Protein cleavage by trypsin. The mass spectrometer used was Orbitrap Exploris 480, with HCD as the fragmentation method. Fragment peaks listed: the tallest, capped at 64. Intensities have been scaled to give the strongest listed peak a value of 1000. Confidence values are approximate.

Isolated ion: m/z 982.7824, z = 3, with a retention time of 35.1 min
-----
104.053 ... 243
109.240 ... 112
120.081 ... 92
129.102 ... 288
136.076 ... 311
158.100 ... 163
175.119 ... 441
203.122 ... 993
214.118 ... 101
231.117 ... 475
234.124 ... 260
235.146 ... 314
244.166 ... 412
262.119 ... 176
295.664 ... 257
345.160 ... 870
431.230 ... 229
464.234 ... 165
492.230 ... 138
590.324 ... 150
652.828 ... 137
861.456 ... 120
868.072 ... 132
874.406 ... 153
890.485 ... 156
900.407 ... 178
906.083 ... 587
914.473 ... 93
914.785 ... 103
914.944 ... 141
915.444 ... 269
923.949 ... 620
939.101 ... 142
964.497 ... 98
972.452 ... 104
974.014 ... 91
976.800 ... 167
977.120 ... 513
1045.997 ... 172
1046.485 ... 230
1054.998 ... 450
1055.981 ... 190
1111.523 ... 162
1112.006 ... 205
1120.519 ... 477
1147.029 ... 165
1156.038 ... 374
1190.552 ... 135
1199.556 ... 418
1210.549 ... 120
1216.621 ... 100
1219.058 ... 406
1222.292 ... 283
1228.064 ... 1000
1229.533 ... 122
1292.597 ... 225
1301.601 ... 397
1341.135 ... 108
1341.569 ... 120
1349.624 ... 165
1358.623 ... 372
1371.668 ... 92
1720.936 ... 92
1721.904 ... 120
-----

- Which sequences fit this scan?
  MVNFGSAMFDVANEEGLASDRDQMRR
Confidence in the match: 0.99

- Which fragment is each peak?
  y22++ at 1228.064; a2 at 203.122; b3 at 345.160; y16++ at 923.949; y24+++ at 906.083; prec-NH3+++ at 977.120; y19++ at 1120.519; b2 at 231.117; y18++ at 1054.998; y1 at 175.119; y21++ at 1199.556; y22-H2O++ at 1219.058; y23++ at 1301.601; y20++ at 1156.038; y24++ at 1358.623; y16-NH3++ at 915.444; internal-NF-CO at 234.124; y4++ at 295.664; immonium M at 104.053; y8-NH3 at 1046.485; y6++ at 431.230; y23-H2O++ at 1292.597; y19-NH3++ at 1112.006; internal-NF at 262.119; y18-H2O++ at 1045.997; y24-H2O++ at 1349.624; y20-H2O++ at 1147.029; a4 at 464.234; y19-H2O++ at 1111.523; y15++ at 874.406; y4 at 590.324; y25+++ at 939.101; y16-H2O++ at 914.944; b4 at 492.230; y11++ at 652.828; y21-H2O++ at 1190.552; y23+++ at 868.072; y6 at 861.456; y17-H2O++ at 972.452; internal-VN at 214.118; immonium F at 120.081